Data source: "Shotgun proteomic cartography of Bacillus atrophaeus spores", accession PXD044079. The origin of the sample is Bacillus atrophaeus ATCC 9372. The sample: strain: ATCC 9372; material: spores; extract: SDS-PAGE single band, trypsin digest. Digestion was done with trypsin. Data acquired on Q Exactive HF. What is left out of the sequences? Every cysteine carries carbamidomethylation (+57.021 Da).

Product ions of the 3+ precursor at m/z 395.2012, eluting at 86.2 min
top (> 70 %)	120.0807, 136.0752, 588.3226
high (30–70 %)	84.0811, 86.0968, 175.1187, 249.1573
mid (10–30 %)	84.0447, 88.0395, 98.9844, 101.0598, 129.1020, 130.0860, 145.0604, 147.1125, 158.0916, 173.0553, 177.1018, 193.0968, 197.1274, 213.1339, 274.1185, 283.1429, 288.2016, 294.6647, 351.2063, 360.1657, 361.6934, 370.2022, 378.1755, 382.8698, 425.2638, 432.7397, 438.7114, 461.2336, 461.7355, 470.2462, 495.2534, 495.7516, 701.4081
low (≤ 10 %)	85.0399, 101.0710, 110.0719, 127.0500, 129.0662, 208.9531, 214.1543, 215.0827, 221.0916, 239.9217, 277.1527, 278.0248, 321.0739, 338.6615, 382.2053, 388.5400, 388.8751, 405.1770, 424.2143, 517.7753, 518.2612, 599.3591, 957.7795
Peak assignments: 175.1187 = y1 +R, 288.2016 = y2 +L, 425.2638 = y3 +H, 213.1339 = y3^2+, 588.3226 = y4 +Y, 294.6647 = y4^2+, 701.4081 = y5 +L, 351.2063 = y5^2+, 432.7397 = y6^2+ +Y, 173.0553 = b2 +DG, 158.0916 = y1-NH3, 88.0395 = a1, 145.0604 = a2, 249.1573 = internal-YL-CO, 277.1527 = internal-YL, 86.0968 = imm L/I, 110.0719 = imm H, 120.0807 = imm F, 136.0752 = imm Y
Match: DGFYLYHLR, probability 0.99
Modifications: none | Elemental formula: C57H78N14O14 | Theoretical neutral mass: 1182.5822 Da | Precursor mass error: -0.4 ppm | Matched intensity: 53% | Bonds covered: 7 of 8 | Source protein: SMP-30/Gluconolactonase/LRE-like region domain-containing protein (BATR1942_14525, A0ABM5M1B8) | Protein positions: 72-80 | Taxon: Bacillus atrophaeus | Precursor neutral mass: 1182.582 Da